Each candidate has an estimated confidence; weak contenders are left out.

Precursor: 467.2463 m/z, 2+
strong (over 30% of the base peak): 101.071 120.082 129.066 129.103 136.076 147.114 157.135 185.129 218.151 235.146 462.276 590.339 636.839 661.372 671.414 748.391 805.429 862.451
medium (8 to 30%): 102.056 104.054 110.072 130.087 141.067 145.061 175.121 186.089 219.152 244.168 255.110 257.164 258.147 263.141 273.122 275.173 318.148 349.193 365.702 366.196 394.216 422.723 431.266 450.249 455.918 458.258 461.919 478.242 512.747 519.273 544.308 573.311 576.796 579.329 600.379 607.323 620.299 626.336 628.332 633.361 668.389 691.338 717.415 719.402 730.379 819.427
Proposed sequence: AGGSAQLMAK, very high
Chemical formula: C38H68N12O13S
Monoisotopic mass: 932.4750 Da
Mass error: +3.3 ppm
Cleavages seen: 9 of 9
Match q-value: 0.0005
Protein match: Large ribosomal subunit protein uL2 (rplB, A0A8S0WLR4)
Location: 158-167
Protein's organism: Acididesulfobacillus acetoxydans
Precursor neutral mass: 932.478 Da
Identified fragments: y1-H2O at 129.103, b2 at 129.066, y9 at 862.451, y6 at 661.372, y8 at 805.429, y1 at 147.114, y4 at 462.276, y5 at 590.339, a2 at 101.071, y2 at 218.151, y3 at 349.193, b3 at 186.089, y7-H2O^2+ at 365.702, y5-NH3 at 573.311, y9-H2O^2+ at 422.723, y1-NH3 at 130.087, b4-H2O at 255.110, y8-H2O^2+ at 394.216, imm M at 104.054, int GS at 145.061, b4 at 273.122, y7-NH3^2+ at 366.196

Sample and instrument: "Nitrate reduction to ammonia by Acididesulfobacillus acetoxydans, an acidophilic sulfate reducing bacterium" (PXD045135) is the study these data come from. Material from Acididesulfobacillus acetoxydans was analysed. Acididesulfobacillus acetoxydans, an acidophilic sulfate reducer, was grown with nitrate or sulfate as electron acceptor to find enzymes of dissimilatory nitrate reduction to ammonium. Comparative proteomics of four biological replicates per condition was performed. The sample: strain: DSM 29876; material: cells; medium: anoxic basal medium with glycerol and yeast extract; time: mid-exponential phase; treatment: sulfate as electron acceptor (20 mM sulfate). Protease for the digest: trypsin. Instrument = Orbitrap Exploris 480; fragmentation = HCD.